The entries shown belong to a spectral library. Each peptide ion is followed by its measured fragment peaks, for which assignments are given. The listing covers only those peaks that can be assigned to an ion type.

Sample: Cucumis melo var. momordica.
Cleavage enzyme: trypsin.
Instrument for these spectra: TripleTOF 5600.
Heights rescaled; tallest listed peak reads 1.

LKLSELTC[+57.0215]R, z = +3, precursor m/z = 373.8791
102.056[0.194] "immonium E"
175.120[0.158] "y1"
242.189[0.149] "b2"
312.160[0.112] "int(LSE-H2O)"
318.130[0.066] "y2-NH3"
330.170[0.156] "int(LSE)"
335.151[1.000] "y2"
418.193[0.074] "y3-H2O"
419.177[0.089] "y3-NH3"
436.196[0.067] "y3"
531.280[0.119] "y4-H2O"
549.276[0.081] "y4"
553.342[0.217] "b5-H2O"
571.349[0.871] "b5"
660.320[0.240] "y5-H2O"
684.440[0.127] "b6"
747.355[0.295] "y6-H2O"
765.368[0.185] "y6"
878.448[0.117] "y7"
988.521[0.348] "y8-H2O"
1006.542[0.173] "y8"
Estimated confidence: near certain